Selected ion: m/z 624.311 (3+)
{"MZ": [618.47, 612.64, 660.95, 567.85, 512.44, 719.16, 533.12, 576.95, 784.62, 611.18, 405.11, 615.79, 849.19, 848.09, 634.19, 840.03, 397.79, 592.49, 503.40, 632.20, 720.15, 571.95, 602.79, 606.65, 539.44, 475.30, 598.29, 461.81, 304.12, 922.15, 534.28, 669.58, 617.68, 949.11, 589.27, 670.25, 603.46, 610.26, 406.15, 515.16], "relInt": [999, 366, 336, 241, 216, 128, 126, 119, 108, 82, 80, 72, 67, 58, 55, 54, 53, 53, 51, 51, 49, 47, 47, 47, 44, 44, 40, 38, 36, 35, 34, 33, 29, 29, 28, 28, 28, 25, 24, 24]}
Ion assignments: 304.12 [y2] | 405.11 [y3] | 406.15 [y3 13C] | 475.30 [y8²⁺] | 512.44 [b7²⁺] | 515.16 [y4-H2O] | 533.12 [y4] | 534.28 [y4 13C] | 567.85 [b8-H2O²⁺] | 576.95 [b8²⁺] | 611.18 [b9-H2O²⁺] | 618.47 [p-H2O³⁺] | 632.20 [y5] | 634.19 [b4] | 660.95 [b10-H2O²⁺] | 719.16 [y6] | 720.15 [y6 13C] | 784.62 [b12²⁺]
Peptide candidates:
1) (+229.16)-VSAFC(+57.02)QTESVQTER (99%)
Modifications: a TMT 6/10/11-plex tag on the N-terminus and carbamidomethylation on C5 | Calculated monoisotopic mass: 1869.9094 Da | Matched intensity: 68% | Backbone bonds with an ion: 8 of 13 | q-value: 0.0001 | Taxon: Mus musculus | Precursor neutral mass: 1869.911 Da

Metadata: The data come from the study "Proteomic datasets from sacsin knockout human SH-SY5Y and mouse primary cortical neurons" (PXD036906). Species: Mus musculus. The protein sample was treated with trypsin for digestion. Fragmentation: CID. Fragments were measured at unit resolution, so match them within 0.5 m/z.